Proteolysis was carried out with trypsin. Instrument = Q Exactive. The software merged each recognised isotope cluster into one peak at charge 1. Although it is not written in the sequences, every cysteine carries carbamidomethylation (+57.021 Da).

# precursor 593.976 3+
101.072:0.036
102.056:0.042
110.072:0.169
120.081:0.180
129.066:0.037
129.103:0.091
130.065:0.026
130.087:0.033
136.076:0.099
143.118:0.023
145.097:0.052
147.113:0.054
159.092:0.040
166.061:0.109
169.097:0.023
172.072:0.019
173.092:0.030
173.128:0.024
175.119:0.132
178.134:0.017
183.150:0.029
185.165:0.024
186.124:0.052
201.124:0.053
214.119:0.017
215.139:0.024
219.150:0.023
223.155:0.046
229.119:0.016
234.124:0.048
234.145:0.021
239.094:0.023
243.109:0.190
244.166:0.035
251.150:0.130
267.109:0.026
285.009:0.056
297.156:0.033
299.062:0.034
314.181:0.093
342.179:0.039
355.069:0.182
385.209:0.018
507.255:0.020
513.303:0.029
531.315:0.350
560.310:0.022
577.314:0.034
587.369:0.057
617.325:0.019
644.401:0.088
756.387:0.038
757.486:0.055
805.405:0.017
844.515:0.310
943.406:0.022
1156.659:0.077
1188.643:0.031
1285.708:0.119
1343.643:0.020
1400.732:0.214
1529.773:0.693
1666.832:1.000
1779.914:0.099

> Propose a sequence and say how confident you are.
1) IHEDEQGLRDWILR (confidence 99%)

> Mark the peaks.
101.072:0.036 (imm(Q))
102.056:0.042 (imm(E))
110.072:0.169 (imm(H))
120.081:0.180 (unknown)
129.066:0.037 (unknown)
129.103:0.091 (unknown)
130.065:0.026 (unknown)
130.087:0.033 (unknown)
136.076:0.099 (unknown)
143.118:0.023 (unknown)
145.097:0.052 (unknown)
147.113:0.054 (unknown)
159.092:0.040 (imm(W))
166.061:0.109 (unknown)
169.097:0.023 (unknown)
172.072:0.019 (unknown)
173.092:0.030 (unknown)
173.128:0.024 (unknown)
175.119:0.132 (y1)
178.134:0.017 (unknown)
183.150:0.029 (unknown)
185.165:0.024 (unknown)
186.124:0.052 (unknown)
201.124:0.053 (unknown)
214.119:0.017 (unknown)
215.139:0.024 (unknown)
219.150:0.023 (unknown)
223.155:0.046 (a2)
229.119:0.016 (unknown)
234.124:0.048 (unknown)
234.145:0.021 (unknown)
239.094:0.023 (unknown)
243.109:0.190 (unknown)
244.166:0.035 (unknown)
251.150:0.130 (b2)
267.109:0.026 (internal HE)
285.009:0.056 (unknown)
297.156:0.033 (unknown)
299.062:0.034 (unknown)
314.181:0.093 (unknown)
342.179:0.039 (unknown)
355.069:0.182 (unknown)
385.209:0.018 (unknown)
507.255:0.020 (unknown)
513.303:0.029 (unknown)
531.315:0.350 (unknown)
560.310:0.022 (unknown)
577.314:0.034 (unknown)
587.369:0.057 (y4)
617.325:0.019 (unknown)
644.401:0.088 (unknown)
756.387:0.038 (y12-H2O^2)
757.486:0.055 (unknown)
805.405:0.017 (unknown)
844.515:0.310 (unknown)
943.406:0.022 (unknown)
1156.659:0.077 (y9)
1188.643:0.031 (unknown)
1285.708:0.119 (y10)
1343.643:0.020 (unknown)
1400.732:0.214 (y11)
1529.773:0.693 (y12)
1666.832:1.000 (y13)
1779.914:0.099 (prec)

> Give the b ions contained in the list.
b2.